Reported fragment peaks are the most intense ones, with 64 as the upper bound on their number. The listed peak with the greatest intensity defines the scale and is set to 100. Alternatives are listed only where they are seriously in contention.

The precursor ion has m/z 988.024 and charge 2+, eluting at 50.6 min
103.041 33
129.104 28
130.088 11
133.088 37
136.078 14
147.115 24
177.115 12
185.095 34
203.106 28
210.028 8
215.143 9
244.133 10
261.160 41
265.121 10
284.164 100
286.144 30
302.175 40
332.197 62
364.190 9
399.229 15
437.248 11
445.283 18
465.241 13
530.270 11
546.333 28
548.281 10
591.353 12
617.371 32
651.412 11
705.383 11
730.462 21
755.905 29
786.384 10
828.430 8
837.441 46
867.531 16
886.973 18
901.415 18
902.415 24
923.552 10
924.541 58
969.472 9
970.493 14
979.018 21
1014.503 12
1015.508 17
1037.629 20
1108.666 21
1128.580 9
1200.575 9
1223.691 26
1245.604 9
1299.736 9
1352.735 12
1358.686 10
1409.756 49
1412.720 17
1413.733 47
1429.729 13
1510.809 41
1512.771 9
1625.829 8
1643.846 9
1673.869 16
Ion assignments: 284.164 [b3-H2O], 332.197 [y3], 924.541 [y9], 1409.756 [y14], 837.441 [y16²⁺], 261.160 [y2], 1510.809 [y15], 302.175 [b3], 185.095 [b2-H2O], 617.371 [y6], 755.905 [y15²⁺], 546.333 [y5], 129.104 [y1-H2O], 203.106 [b2], 1223.691 [y12], 147.115 [y1], 1108.666 [y11], 979.018 [precursor-H2O²⁺], 730.462 [y7], 1037.629 [y10], 886.973 [y17²⁺], 445.283 [y4], 1673.869 [y16], 136.078 [imm. Y], 465.241 [b4], 1352.735 [y13], 705.383 [y14²⁺], 130.088 [y1-NH3], 437.248 [a4], 244.133 [y2-NH3], 1358.686 [b13], 265.121 [internal YT], 548.281 [b5-H2O], 215.143 [internal TI], 364.190 [internal TVY], 1643.846 [b16], 1625.829 [b16-H2O], 828.430 [y16-H2O²⁺]
Peptide call: TTVYTGEDALGHLATIANK
Assignment confidence: almost certain
Not ruled out: none in contention
Elemental formula: C86H139N23O30; Calculated mass: 1974.0058 Da; Backbone bonds with an ion: 16 of 18; From protein: Alcohol dehydrogenase (eutG, A0A1D2KHZ6); Position in protein: 8-26; Taxon: Brochothrix thermosphacta; Measured neutral mass: 1974.033 Da; Order not shown by the fragments: G11-H12

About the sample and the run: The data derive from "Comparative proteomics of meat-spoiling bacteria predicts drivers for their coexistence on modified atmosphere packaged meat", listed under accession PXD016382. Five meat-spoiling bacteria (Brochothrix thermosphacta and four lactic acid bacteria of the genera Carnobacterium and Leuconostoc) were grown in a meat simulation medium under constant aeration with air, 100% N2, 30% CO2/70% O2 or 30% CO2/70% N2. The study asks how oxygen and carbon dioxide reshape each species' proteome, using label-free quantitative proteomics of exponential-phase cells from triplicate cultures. The sample: material: bacterial cells; medium: meat simulation medium; time: exponential growth phase. Proteins were cut into peptides with trypsin. Tandem mass spectra were obtained on Q Exactive HF-X by means of HCD fragmentation.